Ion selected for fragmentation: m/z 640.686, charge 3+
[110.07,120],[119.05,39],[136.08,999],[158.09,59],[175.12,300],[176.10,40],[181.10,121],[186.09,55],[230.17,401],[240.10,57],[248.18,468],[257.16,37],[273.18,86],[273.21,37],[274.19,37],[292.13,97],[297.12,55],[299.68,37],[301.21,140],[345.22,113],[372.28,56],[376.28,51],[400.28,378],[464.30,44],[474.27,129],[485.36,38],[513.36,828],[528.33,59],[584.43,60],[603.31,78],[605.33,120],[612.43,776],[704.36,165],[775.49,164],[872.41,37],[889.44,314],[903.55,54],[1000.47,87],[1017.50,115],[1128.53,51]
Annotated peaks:
imm(Y)	136.08
y1-NH3	158.09
y1	175.12
int. QG	186.09
intact tag	230.17
y2-NH3	257.16
a1	273.21
y2	274.19
int. YQ	292.13
b1	301.21
y3	345.22
a2	372.28
b2	400.28
y4	474.27
a3	485.36
b3	513.36
a4	584.43
y5	603.31
b4	612.43
y6	704.36
b5	775.49
y8-NH3	872.41
y8	889.44
b6	903.55
y9-NH3	1000.47
y9	1017.50
y10-NH3	1128.53
Call: (tmt)-AVLVYQQGQTEEAVR
Probability: 0.99
Other possibilities: none found
Modifications: a TMT 6/10/11-plex tag on the N-terminus | Molecular formula: C81[13C]4H139N22[15N]O27 | Bonds covered: 13 of 14 | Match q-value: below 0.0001 | Neutral mass: 1919.036 Da

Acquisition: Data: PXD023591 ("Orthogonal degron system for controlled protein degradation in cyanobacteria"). Sample from Synechococcus elongatus PCC 7942 = FACHB-805. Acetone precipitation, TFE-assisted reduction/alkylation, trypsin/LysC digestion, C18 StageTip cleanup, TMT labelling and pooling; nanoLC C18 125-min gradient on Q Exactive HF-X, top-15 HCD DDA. Conditions of this sample: strain: PCC 7942; method: TMT labelling, nanoLC-MS/MS Q Exactive HF-X, HCD DDA; mixed conditions: uninduced, 2 h induced, 4 h induced degron system (3 replicates each). Enzymatic digestion was performed using trypsin.